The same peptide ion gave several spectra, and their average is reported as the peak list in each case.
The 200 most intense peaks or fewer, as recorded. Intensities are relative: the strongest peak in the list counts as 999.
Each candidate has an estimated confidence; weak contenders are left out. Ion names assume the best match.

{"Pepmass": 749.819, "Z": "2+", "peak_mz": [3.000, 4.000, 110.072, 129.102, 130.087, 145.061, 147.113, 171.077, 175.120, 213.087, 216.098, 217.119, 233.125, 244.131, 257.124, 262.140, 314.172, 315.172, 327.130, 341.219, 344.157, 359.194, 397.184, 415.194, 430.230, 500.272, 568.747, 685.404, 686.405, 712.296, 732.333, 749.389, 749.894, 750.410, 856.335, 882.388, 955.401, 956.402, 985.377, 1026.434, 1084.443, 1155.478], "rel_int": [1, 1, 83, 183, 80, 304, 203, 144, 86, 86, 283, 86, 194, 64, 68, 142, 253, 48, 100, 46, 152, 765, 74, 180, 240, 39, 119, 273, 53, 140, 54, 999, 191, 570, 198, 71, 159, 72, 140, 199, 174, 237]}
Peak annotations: 359.19 y3+, 145.06 b2+, 216.10 b3+, 430.23 y4+, 1155.48 y8+, 147.11 y1+, 129.10 y1-H2O+, 415.19 b5+, 1084.44 y7+, 344.16 b4+, 262.14 y2+, 985.38 y6+, 327.13 b4-NH3+, 213.09 int. PD, 130.09 y1-NH3+, 397.18 b5-H2O+, 257.12 int. GAQ, 244.13 y2-H2O+
Top candidate: SGAQAVC[Glutathione]FAPDK (99%)
Modified residues: glutathionylation on C7
Molecular formula: C61H95N17O23S2
Theoretical neutral mass: 1497.6228 Da
Intensity explained: 46%
Cleavages seen: 9 of 11
Protein's organism: Escherichia coli

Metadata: Sample from Escherichia coli. The spectra were recorded with HCD fragmentation.